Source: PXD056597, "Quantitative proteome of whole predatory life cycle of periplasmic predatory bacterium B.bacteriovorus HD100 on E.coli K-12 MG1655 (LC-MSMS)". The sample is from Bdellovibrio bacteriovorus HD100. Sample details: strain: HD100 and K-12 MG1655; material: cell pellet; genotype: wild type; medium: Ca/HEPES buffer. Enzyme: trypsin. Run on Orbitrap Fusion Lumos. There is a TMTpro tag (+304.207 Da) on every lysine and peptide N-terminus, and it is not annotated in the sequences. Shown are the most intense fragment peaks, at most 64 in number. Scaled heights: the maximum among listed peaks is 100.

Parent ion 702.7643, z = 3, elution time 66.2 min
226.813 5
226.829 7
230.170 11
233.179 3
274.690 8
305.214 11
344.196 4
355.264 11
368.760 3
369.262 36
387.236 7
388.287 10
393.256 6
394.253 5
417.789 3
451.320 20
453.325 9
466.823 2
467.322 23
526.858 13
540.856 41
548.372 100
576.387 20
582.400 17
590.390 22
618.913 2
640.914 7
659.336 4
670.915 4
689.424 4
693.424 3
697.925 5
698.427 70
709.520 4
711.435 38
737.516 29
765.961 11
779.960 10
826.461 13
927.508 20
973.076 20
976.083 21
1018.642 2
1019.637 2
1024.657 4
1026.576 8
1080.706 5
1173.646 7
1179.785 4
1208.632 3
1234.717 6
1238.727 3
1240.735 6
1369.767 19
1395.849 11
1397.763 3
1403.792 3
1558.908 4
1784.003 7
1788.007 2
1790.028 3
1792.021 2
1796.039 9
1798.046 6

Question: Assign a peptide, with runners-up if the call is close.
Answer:
1) KPVFVTDYPK: firm, 99%

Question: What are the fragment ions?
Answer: 548.37 y2, 698.43 b7^2, 540.86 b4^2, 711.44 y3, 369.26 b1^2, 737.52 b1, 467.32 b3^2, 590.39 b5^2, 451.32 y1, 927.51 y5, 1369.77 y9, 826.46 y4, 1395.85 b7, 305.21 tag ion, 779.96 b8^2, 1026.58 y6, 274.69 y2^2, 640.91 b6^2, 1173.65 y7, 1080.71 b4, 344.20 int. PVF, 659.34 int. PVFVTD, 709.52 a1, 1558.91 b8, 689.42 b7-H2O^2, 417.79 b2^2, 693.42 y3-H2O

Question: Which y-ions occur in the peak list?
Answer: y1, y2, y3, y4, y5, y6, y7 and y9.

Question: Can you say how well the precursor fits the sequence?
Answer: The calculated m/z comes out at 702.7642, for an error of +0.2 ppm.

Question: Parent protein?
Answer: Asparagine--tRNA ligase (asnS, Q6MP15), residues 400 to 409.